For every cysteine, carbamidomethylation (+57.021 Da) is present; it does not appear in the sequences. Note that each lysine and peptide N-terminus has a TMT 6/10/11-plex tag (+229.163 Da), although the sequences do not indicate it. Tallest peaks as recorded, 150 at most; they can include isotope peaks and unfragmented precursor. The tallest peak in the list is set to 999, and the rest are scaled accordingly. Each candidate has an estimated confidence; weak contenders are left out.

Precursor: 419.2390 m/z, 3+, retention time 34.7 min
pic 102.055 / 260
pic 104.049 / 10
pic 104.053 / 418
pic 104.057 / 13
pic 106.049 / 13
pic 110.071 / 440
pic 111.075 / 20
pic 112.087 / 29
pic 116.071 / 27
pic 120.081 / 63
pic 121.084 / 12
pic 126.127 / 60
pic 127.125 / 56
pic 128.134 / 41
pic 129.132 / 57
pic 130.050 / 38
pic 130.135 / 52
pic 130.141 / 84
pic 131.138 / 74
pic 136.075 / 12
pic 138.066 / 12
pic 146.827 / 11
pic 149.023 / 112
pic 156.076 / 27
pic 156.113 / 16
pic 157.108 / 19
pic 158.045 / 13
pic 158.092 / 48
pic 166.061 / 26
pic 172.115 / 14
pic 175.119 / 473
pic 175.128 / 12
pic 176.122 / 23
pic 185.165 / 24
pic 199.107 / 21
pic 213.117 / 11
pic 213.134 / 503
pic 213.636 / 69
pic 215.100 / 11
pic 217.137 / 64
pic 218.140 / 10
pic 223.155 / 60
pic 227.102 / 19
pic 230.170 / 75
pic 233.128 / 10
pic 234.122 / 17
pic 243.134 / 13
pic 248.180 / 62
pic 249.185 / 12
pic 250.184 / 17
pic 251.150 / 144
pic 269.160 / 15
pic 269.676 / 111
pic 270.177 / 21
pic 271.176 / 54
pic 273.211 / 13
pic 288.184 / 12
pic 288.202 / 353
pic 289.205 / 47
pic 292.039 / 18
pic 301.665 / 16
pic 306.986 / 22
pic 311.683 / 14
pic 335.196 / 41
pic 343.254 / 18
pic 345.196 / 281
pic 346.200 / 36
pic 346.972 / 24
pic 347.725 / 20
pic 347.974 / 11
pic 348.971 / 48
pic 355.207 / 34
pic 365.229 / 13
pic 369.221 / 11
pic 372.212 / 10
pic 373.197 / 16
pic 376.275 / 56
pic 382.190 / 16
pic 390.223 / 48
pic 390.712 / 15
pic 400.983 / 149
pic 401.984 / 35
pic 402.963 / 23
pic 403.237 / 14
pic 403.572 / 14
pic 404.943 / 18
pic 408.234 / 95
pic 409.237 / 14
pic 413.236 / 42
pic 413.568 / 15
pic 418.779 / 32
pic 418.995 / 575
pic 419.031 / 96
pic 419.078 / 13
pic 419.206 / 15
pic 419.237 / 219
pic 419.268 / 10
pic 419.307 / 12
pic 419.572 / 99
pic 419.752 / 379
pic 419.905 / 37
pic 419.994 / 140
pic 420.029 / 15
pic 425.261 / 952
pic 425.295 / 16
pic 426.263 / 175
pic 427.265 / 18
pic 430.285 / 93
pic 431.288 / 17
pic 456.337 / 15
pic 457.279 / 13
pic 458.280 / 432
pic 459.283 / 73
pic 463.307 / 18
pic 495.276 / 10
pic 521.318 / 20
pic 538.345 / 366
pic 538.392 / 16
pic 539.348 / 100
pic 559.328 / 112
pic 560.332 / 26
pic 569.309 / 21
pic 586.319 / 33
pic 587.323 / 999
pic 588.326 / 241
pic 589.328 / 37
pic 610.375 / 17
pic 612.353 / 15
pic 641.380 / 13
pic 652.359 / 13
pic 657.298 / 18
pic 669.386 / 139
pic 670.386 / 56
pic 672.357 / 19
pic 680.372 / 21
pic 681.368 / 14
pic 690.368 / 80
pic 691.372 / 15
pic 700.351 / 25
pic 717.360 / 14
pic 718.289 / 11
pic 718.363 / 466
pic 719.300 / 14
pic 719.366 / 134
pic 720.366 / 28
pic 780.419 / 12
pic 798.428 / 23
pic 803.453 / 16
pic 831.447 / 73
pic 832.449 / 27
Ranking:
  DLQ(+0.98)MIHLR, 99%
Chemical formula: C52[13C]4H95N14[15N]O15S
Source protein: NADH-quinone oxidoreductase subunit C (DQK91_08935, A0A6P1ZKU9)
Taxon: Oceanidesulfovibrio marinus
Observed mass: 1254.695 Da
Order not fixed by the main ion series: none
Fragment matches:
- 104.053: imm(M)
- 110.071: imm(H)
- 111.075: imm(H) iso1
- 112.087: imm(R-NH3)
- 126.127: tag reporter
- 127.125: tag reporter
- 128.134: tag reporter
- 129.132: tag reporter
- 130.135: tag reporter
- 130.141: tag reporter
- 131.138: tag reporter
- 157.108: y1-H2O
- 158.092: y1-NH3
- 175.119: y1
- 176.122: y1 iso1
- 213.134: y3++
- 213.636: y3++ iso1
- 223.155: internal-IH-CO
- 230.170: intact tag
- 243.134: internal-LQ(+0.98)
- 251.150: internal-IH
- 269.676: y4++
- 270.177: y4++ iso1
- 271.176: y2-NH3
- 288.202: y2
- 289.205: y2 iso1
- 335.196: y5++
- 345.196: b1
- 346.200: b1 iso1
- 382.190: internal-MIH
- 408.234: y3-NH3
- 409.237: y3-NH3 iso1
- 413.236: parent-H2O+++
- 413.568: parent-H2O+++ iso1
- 419.237: parent+++
- 419.572: parent+++ iso1
- 419.905: parent+++ iso2
- 425.261: y3
- 426.263: y3 iso1
- 427.265: y3 iso2
- 430.285: a2
- 431.288: a2 iso1
- 458.280: b2
- 459.283: b2 iso1
- 495.276: internal-MIHL
- 521.318: y4-NH3
- 538.345: y4
- 539.348: y4 iso1
- 559.328: a3
- 560.332: a3 iso1
- 569.309: b3-H2O
- 587.323: b3
- 588.326: b3 iso1
- 589.328: b3 iso2
- 652.359: y5-NH3
- 669.386: y5
- 670.386: y5 iso1
- 690.368: a4
- 691.372: a4 iso1
- 700.351: b4-H2O
- 718.363: b4
- 719.366: b4 iso1
- 720.366: b4 iso2
- 798.428: y6
- 803.453: a5
- 831.447: b5
- 832.449: b5 iso1

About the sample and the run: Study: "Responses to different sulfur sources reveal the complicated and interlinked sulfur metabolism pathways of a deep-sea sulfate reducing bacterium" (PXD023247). organism=Oceanidesulfovibrio marinus. Recorded for this sample: run type: fraction series; strain: CS1; material: cells. Proteins were cut into peptides with trypsin. Which instrument and fragmentation? Q Exactive Plus and HCD.